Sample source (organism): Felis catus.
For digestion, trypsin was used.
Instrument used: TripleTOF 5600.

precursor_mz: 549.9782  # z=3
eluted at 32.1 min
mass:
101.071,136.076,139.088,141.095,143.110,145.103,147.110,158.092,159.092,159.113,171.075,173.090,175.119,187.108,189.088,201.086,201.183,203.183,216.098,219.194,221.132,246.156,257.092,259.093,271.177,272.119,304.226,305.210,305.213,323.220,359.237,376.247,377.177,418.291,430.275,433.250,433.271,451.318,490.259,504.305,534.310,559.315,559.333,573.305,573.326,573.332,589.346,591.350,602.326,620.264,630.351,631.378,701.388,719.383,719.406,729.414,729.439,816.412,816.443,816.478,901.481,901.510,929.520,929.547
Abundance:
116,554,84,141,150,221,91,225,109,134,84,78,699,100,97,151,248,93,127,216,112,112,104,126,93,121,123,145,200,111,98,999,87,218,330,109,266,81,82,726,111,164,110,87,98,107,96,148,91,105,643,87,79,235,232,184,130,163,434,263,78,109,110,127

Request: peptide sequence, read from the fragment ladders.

Precursor at m/z 549.9782 and 3+, hence neutral mass 1646.913 Da.

y series read C-terminus first; origin at water plus a proton (19.018):
y1 175.119: +156.101 = R
y3 359.237: +184.118 = a gap that may be A + L/I (this step gives no order)
y4 430.275: +71.038 = A
y5 559.315: +129.040 = E
y6 630.351: +71.036 = A
y7 729.414: +99.063 = V
y8 816.443: +87.029 = S
y9 929.547: +113.104 = L/I
Spacing between the final y ion and MH+: 718.37 = residues not identified by this step

b fragments, read from the N-terminus, starting with one proton (1.007):
b1 376.247: +375.240 = A with the terminal +304.21
b2 504.305: +128.058 = Q
b3 591.350: +87.045 = S
b4 719.406: +128.056 = Q

Reading, N- to C-terminus: (+304.21)-AQSQLSVAEA(184.118 Da)R (unresolved stretches are given as masses). L is written for L/I.

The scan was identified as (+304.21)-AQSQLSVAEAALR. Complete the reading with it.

Gap 184.118 -> AL (184.121)
Peptide mass: 1646.926 Da (calculated).

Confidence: 0.99
Matched peaks: b1 (376.25), b2 (504.31), y1 (175.12), y6 (630.35), y8 (816.44), y4 (430.28), b4 (719.41), y1-17 (158.09), y7 (729.41), y5 (559.32), internal-AE (201.09), b3 (591.35), tag ion (305.21), internal-SV-28 (159.11), internal-QS (216.10), y9 (929.55), immonium Q (101.07), b6-18 (901.51), b3-18 (573.33), internal-SV (187.11), y3 (359.24), y2-17 (271.18), b4-18 (701.39), internal-AE-28 (173.09)